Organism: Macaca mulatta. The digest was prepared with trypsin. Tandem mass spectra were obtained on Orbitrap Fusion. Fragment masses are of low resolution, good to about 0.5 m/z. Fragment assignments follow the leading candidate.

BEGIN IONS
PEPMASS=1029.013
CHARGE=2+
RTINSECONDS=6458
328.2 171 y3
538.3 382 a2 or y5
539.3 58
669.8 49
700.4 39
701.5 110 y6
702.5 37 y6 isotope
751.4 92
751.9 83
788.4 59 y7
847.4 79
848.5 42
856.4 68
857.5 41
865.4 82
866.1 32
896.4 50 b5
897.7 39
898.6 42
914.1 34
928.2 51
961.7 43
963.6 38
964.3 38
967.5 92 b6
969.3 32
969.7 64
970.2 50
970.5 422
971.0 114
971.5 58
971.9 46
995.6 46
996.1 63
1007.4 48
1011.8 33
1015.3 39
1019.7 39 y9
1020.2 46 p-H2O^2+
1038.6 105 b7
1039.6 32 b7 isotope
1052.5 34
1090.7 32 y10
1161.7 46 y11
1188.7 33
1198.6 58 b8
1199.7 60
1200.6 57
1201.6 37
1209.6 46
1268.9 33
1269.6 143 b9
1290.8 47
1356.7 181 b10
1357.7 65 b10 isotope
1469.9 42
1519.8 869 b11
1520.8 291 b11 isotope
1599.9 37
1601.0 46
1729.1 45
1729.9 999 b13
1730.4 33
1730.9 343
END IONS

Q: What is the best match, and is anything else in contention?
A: (+304.21)-NM(+15.99)C(+57.02)GLAAC(+57.02)ASYPIPLV
Estimated probability: 99%
Competing matches: nothing close

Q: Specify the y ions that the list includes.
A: y3, y6, y7, y9, y10 and y11.